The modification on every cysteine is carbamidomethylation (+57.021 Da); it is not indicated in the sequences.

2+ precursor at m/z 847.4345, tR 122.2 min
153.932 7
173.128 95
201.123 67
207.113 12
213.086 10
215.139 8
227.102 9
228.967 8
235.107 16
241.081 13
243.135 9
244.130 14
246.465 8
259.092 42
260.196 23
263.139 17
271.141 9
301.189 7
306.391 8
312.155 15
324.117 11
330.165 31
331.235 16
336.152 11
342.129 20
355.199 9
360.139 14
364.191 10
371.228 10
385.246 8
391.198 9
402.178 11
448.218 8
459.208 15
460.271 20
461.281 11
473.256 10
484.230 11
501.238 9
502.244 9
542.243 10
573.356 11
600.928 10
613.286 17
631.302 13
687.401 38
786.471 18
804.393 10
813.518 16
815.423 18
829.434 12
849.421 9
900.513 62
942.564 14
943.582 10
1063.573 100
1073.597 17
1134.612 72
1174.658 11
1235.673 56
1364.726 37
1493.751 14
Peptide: SLEETAYNVNLEALK (prob. 99%)
Modified residues: none
Elemental formula: C74H120N18O27
Theoretical neutral mass: 1692.8570 Da
Precursor error: -1.5 ppm
Share of listed intensity explained: 69%
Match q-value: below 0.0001
Order taken from the database: S1-L2, L14-K15
Annotated peaks: {"260.196": "y2", "331.235": "y3", "460.271": "y4", "573.356": "y5", "687.401": "y6", "786.471": "y7", "900.513": "y8", "1063.573": "y9", "1134.612": "y10", "1235.673": "y11", "1493.751": "y13", "201.123": "b2", "330.165": "b3", "459.208": "b4", "631.302": "b6", "312.155": "b3-H2O", "542.243": "b5-H2O", "613.286": "b6-H2O", "173.128": "a2", "207.113": "int(AY-CO)", "215.139": "int(LE-CO)", "235.107": "int(AY)", "241.081": "int(EE-H2O)", "243.135": "int(LE)", "259.092": "int(EE)", "336.152": "int(TAY)", "342.129": "int(EET-H2O)", "360.139": "int(EET)", "448.218": "int(AYNV)"}

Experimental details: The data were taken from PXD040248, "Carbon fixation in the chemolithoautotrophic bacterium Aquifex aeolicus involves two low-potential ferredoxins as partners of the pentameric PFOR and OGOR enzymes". The biological source of the sample is Aquifex aeolicus. Recorded for this sample: strain: VF5; material: cells; medium: SME mineral medium with thiosulfate under H2/CO2; time: late exponential phase; extract: total protein extract (5% SDS), S-Trap digestion. Digest: trypsin. The mass spectrometer used was Q Exactive, with HCD as the fragmentation method.